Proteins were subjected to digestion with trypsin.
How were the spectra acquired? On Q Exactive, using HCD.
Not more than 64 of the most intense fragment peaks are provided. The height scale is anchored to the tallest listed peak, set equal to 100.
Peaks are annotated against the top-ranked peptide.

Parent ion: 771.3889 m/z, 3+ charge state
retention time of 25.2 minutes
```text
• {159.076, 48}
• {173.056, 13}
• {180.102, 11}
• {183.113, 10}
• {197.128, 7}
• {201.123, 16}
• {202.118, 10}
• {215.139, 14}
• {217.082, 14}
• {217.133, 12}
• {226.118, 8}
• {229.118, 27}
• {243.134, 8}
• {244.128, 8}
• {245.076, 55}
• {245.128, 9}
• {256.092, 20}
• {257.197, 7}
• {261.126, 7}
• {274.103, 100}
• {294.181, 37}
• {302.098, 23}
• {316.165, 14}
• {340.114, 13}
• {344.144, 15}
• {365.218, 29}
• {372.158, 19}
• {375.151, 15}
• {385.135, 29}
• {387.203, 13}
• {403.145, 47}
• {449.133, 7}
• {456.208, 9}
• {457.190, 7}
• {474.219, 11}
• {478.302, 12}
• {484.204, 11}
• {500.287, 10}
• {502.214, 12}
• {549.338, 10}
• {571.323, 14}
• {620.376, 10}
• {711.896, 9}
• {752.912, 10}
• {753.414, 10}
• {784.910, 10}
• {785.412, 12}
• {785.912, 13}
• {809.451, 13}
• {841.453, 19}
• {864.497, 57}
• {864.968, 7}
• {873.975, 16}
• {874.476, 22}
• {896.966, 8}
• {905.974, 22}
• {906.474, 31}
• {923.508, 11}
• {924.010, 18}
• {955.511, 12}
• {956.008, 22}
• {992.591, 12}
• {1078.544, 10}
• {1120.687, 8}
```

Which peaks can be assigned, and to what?
294.181: y2 +FK
365.218: y3 +A
183.113: y3²⁺
478.302: y4 +L
549.338: y5 +A
620.376: y6 +A
864.497: y8 +PF
992.591: y9 +K
1120.687: y10 +K
784.910: y14²⁺
841.453: y15²⁺ +L
905.974: y16²⁺ +E
955.511: y17²⁺ +V
159.076: b2 +TG
274.103: b3 +D
403.145: b4 +E
502.214: b5 +V
752.912: y14-CH4SO²⁺
809.451: y15-CH4SO²⁺
873.975: y16-CH4SO²⁺
896.966: y16-H2O²⁺
923.508: y17-CH4SO²⁺
256.092: b3-H2O
385.135: b4-H2O
484.204: b5-H2O
375.151: a4
474.219: a5
173.056: internal GD
201.123: internal EV-CO
215.139: internal EL-CO
217.082: internal DE-CO
217.133: internal PF-CO
229.118: internal EV
243.134: internal EL
244.128: internal DK
245.076: internal DE
245.128: internal PF
257.197: internal KK
261.126: internal LM[Oxidation]
302.098: internal GDE
316.165: internal PFA
344.144: internal DEV
387.203: internal PFAA
449.133: internal M[Oxidation]ADD
500.287: internal PFAAL
571.323: internal PFAALA
753.414: y14-CH4SO²⁺+i
785.412: y14²⁺+i
785.912: y14²⁺+2i
874.476: y16-CH4SO²⁺+i
906.474: y16²⁺+i
924.010: y17-CH4SO²⁺+i
956.008: y17²⁺+i

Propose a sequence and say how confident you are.
TGDEVELM[Oxidation]ADDKKPFAALAFK [almost certain, 99%]

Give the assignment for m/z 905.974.
The peak at m/z 905.974 belongs to y16²⁺, i.e. the last 16 residues (ELMADDKKPFAALAFK), charge 2+.